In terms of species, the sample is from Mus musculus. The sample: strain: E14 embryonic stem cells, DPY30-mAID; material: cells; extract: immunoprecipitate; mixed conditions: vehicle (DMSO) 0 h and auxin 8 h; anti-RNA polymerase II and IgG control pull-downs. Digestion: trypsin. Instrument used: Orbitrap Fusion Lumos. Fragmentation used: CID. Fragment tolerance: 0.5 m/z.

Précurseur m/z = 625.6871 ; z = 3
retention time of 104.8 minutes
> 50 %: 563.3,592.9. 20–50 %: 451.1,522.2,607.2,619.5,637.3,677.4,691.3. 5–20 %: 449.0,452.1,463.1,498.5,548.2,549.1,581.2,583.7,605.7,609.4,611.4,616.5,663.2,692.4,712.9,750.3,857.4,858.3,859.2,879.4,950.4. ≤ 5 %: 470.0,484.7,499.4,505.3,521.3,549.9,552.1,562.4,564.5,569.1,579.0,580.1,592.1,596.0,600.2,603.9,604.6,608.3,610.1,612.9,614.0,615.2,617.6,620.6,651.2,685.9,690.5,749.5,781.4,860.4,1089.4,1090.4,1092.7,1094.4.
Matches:
- [TMTpro]-SLGEPHAELDAK[TMTpro] (confidence 0.99)
Modifications: a TMTpro tag on the N-terminus and a TMTpro tag on K12
Formula: C70[13C]14H137N17[15N]4O26
Backbone bonds with an ion: 9 of 11
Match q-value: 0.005
Observed mass: 1874.039 Da
Peptide ends: one end was not made by the enzyme
Order taken from the database: S1-L2, P5-H6
Peak labels:
| m/z | ion |
|---|---|
| 451.1 | y1 |
| 522.2 | y2 |
| 637.3 | y3 |
| 750.3 | y4 |
| 879.4 | y5 |
| 950.4 | y6 |
| 592.9 | y8++ |
| 685.9 | y10++ |
| 562.4 | b3 |
| 691.3 | b4 |
| 463.1 | b6++ |
| 498.5 | b7++ |
| 563.3 | b8++ |
| 677.4 | b10++ |
| 712.9 | b11++ |
| 583.7 | y8-H2O++ |
| 452.1 | y1 isotope |
| 692.4 | b4 isotope |